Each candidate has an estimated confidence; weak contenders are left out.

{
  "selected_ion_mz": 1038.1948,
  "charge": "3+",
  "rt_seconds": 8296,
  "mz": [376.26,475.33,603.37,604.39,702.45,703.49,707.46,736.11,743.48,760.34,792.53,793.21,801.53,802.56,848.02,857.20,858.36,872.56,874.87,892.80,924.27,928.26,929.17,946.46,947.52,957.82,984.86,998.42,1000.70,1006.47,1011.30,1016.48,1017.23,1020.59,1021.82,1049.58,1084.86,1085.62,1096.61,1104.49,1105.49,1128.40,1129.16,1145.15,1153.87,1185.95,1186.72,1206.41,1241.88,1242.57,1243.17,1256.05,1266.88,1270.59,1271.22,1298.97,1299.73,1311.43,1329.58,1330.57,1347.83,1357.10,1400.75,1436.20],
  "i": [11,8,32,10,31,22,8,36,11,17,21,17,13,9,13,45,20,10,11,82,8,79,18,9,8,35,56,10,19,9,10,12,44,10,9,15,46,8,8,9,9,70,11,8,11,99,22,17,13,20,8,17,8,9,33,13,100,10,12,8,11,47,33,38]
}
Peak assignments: y1 = 376.26, y2 = 475.33, y4 = 603.37, y4 isotope = 604.39, y5 = 702.45, y11++ = 707.46, y12++ = 736.11, b8 = 743.48, y13++ = 792.53, y6 = 801.53, y14++ = 857.20, y7 = 872.56, y15++ = 892.80, y16++ = 928.26, y27+++ = 957.82, y17++ = 984.86, b11-H2O = 998.42, y8 = 1000.70, b11 = 1016.48, y19++ = 1084.86, y20++ = 1128.40, y21++ = 1185.95, b24++ = 1206.41, y22++ = 1242.57, b25++ = 1256.05, y10 = 1266.88, y23++ = 1270.59, b14 = 1329.58, b14 isotope = 1330.57, y25-H2O++ = 1347.83, y25++ = 1357.10, y27++ = 1436.20
Potential peptides: {"LEASDGGLDSAELAAELGM[Oxidation]EHQAVVGAVK[TMT6plex]": "99%"}
Formula: C129[13C]4H219N34[15N]O48S
Calculated mass: 3111.5597 Da
Precursor mass error: +0.9 ppm
Bond coverage: 23 of 28
Precursor neutral mass: 3111.563 Da
Residues whose order the peaks leave open: L1-E2, A3-S4, D5-G6, E20-H21, G26-A27

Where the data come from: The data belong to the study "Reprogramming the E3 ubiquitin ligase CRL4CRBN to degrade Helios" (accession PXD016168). Sample: Homo sapiens. Recorded for this sample: run type: fraction series; strain: Jurkat; material: cells; health: T-cell acute lymphoblastic leukemia cell line; time: 4 hours; tmt channels: vehicle (DMSO) x3, ALV1 1 µM, ALV2 1 µM; fraction: 3. Proteins were digested with trypsin. Instrument: Orbitrap Fusion Lumos (fragmentation by CID). Low-resolution MS/MS; allow 0.5 m/z on fragment masses.